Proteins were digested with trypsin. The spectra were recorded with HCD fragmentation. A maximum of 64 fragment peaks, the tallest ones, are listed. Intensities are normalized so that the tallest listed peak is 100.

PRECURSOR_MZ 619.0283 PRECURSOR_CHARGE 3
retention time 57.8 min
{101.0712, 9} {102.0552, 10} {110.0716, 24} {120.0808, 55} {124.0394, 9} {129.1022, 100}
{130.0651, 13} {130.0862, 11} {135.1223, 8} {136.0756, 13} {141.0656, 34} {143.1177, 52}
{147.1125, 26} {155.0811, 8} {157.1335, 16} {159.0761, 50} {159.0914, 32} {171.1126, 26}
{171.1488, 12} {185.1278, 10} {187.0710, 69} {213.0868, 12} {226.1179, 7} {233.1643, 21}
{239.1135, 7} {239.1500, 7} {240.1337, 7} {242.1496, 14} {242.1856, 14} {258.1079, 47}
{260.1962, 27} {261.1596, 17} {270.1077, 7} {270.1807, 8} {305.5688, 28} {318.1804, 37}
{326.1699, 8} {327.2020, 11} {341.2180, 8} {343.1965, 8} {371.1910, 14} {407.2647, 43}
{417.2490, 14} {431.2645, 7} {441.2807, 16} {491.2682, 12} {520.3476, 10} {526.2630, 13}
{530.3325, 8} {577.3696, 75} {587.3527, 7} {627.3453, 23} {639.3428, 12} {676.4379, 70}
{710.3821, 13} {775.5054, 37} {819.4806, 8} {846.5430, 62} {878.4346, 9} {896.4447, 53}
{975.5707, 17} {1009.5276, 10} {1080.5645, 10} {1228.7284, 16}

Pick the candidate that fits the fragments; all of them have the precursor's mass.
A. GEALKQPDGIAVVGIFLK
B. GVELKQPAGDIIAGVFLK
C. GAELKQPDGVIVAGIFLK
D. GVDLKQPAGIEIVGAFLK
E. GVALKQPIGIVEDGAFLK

Pick A, GEALKQPDGIAVVGIFLK. Matching b and y ions: 16 for A, 4 for B, 10 for C, 3 for D and 4 for E.

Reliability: high, 99%
Interpreted peaks:
* 101.07 = imm(Q)
* 102.06 = imm(E)
* 120.08 = imm(F)
* 129.10 = y_1-H2O+
* 130.09 = y_1-NH3+
* 143.12 = int. GI-CO
* 147.11 = y_1+
* 157.13 = int. AL-CO
* 159.08 = a_2+
* 171.11 = int. GI
* 185.13 = int. AL
* 187.07 = b_2+
* 213.09 = int. PD
* 226.12 = int. QP
* 233.16 = int. IF-CO
* 242.15 = int. GIA
* 242.19 = y_2-H2O+
* 258.11 = b_3+
* 260.20 = y_2+
* 261.16 = int. IF
* 270.11 = int. PDG
* 270.18 = int. AVV
* 318.18 = int. GIF
* 327.20 = int. AVVG
* 341.22 = int. GIAV
* 343.20 = a_4+
* 371.19 = b_4+
* 407.26 = y_3+
* 417.25 = int. VGIF
* 431.26 = int. GIFL
* 441.28 = int. ALKQ
* 520.35 = y_4+
* 577.37 = y_5+
* 627.35 = b_6+
* 676.44 = y_6+
* 775.51 = y_7+
* 846.54 = y_8+
* 878.43 = b_9-H2O+
* 896.44 = b_9+
* 1009.53 = b_10+
* 1080.56 = b_11+
* 1228.73 = y_12+